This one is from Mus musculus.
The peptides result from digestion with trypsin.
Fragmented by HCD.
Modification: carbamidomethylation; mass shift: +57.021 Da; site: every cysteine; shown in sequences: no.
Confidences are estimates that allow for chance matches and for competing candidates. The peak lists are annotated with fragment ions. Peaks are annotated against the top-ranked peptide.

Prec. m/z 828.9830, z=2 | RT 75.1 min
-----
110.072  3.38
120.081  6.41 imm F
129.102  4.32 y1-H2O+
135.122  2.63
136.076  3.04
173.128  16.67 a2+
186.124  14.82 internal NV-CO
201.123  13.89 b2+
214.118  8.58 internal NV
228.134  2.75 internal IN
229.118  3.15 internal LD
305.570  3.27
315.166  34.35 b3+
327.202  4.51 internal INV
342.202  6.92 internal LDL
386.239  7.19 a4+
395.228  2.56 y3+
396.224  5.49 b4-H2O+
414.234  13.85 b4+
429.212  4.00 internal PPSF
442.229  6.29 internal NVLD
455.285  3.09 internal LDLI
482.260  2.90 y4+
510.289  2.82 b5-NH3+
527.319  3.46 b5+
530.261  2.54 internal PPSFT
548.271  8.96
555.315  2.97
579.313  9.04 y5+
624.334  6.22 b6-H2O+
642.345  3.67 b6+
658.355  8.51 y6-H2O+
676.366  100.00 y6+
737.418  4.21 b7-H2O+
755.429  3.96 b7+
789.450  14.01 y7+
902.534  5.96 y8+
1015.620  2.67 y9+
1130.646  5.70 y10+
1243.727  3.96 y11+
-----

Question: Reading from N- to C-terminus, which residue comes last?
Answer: It is lysine (K).

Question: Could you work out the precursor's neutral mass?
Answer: 1655.951 Da, found by subtracting 1.00728 from the m/z and multiplying the difference by 2.

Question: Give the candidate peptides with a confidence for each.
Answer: SINVLDLIIPPSFTK (confidence 99%)

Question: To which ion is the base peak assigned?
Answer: The peak at m/z 676.366 is assigned to y6+, which represents the last 6 residues (PPSFTK), charge 1+.